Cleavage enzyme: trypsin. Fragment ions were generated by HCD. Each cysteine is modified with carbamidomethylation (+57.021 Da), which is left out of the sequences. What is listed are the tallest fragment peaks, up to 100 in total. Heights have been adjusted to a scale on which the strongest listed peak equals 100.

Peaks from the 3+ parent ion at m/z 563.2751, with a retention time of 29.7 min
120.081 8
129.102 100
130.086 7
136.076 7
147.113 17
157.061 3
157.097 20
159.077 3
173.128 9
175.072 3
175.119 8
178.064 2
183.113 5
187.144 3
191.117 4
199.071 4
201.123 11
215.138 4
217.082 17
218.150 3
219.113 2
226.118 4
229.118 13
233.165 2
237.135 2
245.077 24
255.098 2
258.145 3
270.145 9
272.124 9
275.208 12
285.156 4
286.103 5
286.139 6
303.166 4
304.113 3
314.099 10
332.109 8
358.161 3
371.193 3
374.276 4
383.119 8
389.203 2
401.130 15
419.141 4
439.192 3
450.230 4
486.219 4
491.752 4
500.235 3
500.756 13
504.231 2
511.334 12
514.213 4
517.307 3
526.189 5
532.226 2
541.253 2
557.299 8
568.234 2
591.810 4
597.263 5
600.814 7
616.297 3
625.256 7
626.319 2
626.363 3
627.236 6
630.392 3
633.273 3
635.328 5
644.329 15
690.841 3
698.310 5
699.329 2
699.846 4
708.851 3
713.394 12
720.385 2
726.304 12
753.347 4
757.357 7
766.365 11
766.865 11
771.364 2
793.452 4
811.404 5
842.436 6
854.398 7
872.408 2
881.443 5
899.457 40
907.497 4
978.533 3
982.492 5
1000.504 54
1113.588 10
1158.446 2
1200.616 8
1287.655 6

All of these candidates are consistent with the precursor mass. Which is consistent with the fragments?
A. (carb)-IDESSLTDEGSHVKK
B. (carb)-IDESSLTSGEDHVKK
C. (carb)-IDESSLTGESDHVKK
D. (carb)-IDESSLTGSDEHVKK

The answer is (carb)-IDESSLTGESDHVKK, option C. The number of matched b and y ions is 19 for A, 20 for B, 22 for C and 20 for D.

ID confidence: 99%
Interpreted peaks:
mz,ion
129.102,a1
130.086,y1-NH3
147.113,y1
157.061,internal SS-H2O
157.097,b1
159.077,internal TG
173.128,internal SL-CO
175.072,internal SS
183.113,internal SL-H2O
187.144,internal LT-CO
199.071,internal ES-H2O
201.123,internal SL
215.138,internal LT
217.082,internal ES
237.135,internal HV
245.077,internal DE
272.124,b2
275.208,y2
286.103,internal ESS-H2O
304.113,internal ESS
314.099,internal DES-H2O
332.109,internal DES
374.276,y3
389.203,internal SSLT
419.141,internal DESS
439.192,internal SDHV
450.230,y8²⁺
491.752,y9-H2O²⁺
500.756,y9²⁺
511.334,y4
557.299,y10²⁺
591.810,y11-H2O²⁺
600.814,y11²⁺
626.363,y5
635.328,y12-H2O²⁺
644.329,y12²⁺
698.310,b13-H2O²⁺
699.846,y13-H2O²⁺
708.851,y13²⁺
713.394,y6
757.357,y14-H2O²⁺
766.365,y14²⁺
766.865,y14²⁺ 13C
771.364,b14²⁺
842.436,y7
881.443,y8-H2O
899.457,y8
982.492,y9-H2O
1000.504,y9
1113.588,y10
1200.616,y11
1287.655,y12